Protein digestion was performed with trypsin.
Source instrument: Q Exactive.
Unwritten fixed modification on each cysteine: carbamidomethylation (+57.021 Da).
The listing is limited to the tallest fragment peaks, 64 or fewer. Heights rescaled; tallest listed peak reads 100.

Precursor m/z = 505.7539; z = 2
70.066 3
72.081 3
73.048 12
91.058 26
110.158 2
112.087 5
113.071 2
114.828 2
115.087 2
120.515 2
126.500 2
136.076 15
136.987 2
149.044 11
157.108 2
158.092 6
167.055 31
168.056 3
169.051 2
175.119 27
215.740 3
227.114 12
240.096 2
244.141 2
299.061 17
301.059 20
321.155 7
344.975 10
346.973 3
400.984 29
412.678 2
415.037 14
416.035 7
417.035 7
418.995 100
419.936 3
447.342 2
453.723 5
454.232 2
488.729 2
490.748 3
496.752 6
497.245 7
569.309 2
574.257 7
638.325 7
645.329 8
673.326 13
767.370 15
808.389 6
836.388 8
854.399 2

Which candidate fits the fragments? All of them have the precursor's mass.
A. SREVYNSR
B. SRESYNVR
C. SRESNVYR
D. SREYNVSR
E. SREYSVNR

Candidate C. Matching b and y ions: 5 for A, 5 for B, 7 for C, 5 for D and 5 for E.

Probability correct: 99%
Peak assignments: 72.081 -> Imm-V | 112.087 -> Imm-R-NH3 | 136.076 -> Imm-Y | 157.108 -> y1-H2O | 158.092 -> y1-NH3 | 175.119 -> y1 | 227.114 -> b2-NH3 | 244.141 -> b2 | 321.155 -> y2-NH3 | 453.723 -> y7-NH3^2 | 496.752 -> parent-H2O^2 | 497.245 -> parent-NH3^2 | 574.257 -> b5 | 638.325 -> y5 | 645.329 -> a6 | 673.326 -> b6 | 767.370 -> y6 | 836.388 -> b7